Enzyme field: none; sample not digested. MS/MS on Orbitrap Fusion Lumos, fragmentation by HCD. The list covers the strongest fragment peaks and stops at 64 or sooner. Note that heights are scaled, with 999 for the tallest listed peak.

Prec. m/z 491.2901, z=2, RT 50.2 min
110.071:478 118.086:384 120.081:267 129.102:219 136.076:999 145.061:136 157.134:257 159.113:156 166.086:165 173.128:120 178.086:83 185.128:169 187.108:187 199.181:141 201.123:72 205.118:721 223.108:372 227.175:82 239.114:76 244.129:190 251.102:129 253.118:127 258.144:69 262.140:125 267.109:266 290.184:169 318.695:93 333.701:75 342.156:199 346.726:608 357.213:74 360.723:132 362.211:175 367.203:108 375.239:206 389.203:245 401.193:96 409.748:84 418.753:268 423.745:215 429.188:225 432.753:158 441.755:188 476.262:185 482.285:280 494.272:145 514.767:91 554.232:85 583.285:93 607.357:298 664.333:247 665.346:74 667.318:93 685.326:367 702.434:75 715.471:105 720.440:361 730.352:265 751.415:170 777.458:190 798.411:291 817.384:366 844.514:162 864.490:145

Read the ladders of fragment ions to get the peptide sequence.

At charge 2+, a precursor m/z of 491.2901 gives a neutral mass of 980.566 Da.

From a start of water plus a proton (19.018), the y ions read from the C-terminal end:
y1 118.086: +99.068 = V
y2 205.118: +87.032 = S
y3 262.140: +57.022 = G
y 715.471: +453.331 = a gap that this step does not resolve
y 844.514: +129.043 = E
Intact peptide (MH+) less the final y ion: 137.06 = H

The b series goes from the N-terminus, and its starting value is a proton (1.007):
b2 267.109: +266.102 = perhaps E + H (order unknown)
b4 494.272: +227.163 = perhaps K + V (order unknown)
b5 607.357: +113.085 = L/I
b6 720.440: +113.083 = L/I
b7 777.458: +57.018 = G
b8 864.490: +87.032 = S
Delta mass, final b ion to full peptide (MH+ minus water): 99.07 = V

Together the steps give HE[gap 227.163]LLGSV, with each open stretch written as its mass. L stands for leucine or isoleucine, which have the same mass.

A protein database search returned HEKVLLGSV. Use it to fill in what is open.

KV weighs 227.163, for the gap of 227.163.
Calculated mass 980.565 Da; observed 980.566 Da.

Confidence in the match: firm
Annotation: imm H 110.071, y1 118.086, y2-H2O 187.108, y2 205.118, a2 239.114, y3-H2O 244.129, internal LGS 258.144, y3 262.140, b2 267.109, y4-H2O 357.213, b6^2 360.723, b8-H2O^2 423.745, b8^2 432.753, b4-H2O 476.262, prec-H2O^2 482.285, b4 494.272, b5 607.357, b6-H2O 702.434, y7 715.471, b6 720.440, b7 777.458, y8 844.514, b8 864.490
Likely also present: YSFGHPSSV/2 at m/z 490.73, with b2 251.102, y4 389.203, y6 583.285, y7 730.352, y8 817.384